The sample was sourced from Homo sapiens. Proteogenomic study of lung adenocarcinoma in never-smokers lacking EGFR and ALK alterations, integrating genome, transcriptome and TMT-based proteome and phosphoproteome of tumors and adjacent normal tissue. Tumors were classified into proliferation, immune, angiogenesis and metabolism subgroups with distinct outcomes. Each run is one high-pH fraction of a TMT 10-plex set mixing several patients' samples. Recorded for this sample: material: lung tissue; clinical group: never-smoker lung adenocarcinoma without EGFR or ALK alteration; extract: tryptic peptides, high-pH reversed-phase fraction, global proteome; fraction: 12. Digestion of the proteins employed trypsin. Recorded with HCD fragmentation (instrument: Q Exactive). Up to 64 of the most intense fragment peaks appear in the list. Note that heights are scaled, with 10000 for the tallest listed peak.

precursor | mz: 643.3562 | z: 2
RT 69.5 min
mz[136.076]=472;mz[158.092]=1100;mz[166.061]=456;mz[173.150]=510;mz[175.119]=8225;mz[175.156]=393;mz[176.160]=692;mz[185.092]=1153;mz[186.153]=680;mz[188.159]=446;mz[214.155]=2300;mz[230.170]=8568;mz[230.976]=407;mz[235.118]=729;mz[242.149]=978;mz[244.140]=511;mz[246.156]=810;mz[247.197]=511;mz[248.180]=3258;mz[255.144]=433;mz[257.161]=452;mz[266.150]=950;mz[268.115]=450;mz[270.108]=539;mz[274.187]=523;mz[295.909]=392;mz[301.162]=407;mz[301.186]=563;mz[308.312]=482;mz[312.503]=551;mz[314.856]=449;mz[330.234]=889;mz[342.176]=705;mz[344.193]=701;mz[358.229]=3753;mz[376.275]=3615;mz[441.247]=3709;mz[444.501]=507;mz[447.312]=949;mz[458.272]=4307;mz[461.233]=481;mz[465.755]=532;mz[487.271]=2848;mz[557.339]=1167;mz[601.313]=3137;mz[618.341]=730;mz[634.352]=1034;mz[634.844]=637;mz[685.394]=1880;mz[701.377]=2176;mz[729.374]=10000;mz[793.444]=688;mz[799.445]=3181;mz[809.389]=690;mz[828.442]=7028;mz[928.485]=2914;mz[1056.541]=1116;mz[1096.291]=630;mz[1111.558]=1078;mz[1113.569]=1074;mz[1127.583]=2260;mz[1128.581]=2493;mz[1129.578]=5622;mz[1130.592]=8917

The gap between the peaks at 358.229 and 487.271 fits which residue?
The difference is 129.042, which corresponds to glutamate (E), residue mass 129.043.

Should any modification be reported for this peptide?
Modified: yes (a TMT 6/10/11-plex tag on the N-terminus).

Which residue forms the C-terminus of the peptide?
R, that is, arginine.

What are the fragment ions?
- 158.092: y1-NH3
- 175.119: y1
- 185.092: int PS
- 230.170: tag ion
- 257.161: y2-NH3
- 274.187: y2
- 330.234: a1
- 342.176: int NQV
- 344.193: y3-NH3
- 358.229: b1
- 441.247: y4-NH3
- 458.272: y4
- 487.271: b2
- 557.339: y5
- 601.313: b3
- 634.352: prec-H2O++
- 634.844: prec-NH3++
- 685.394: y6
- 701.377: a4
- 729.374: b4
- 799.445: y7
- 828.442: b5
- 928.485: y8

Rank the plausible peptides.
[TMT6plex]-QENQVPSVR - 0.99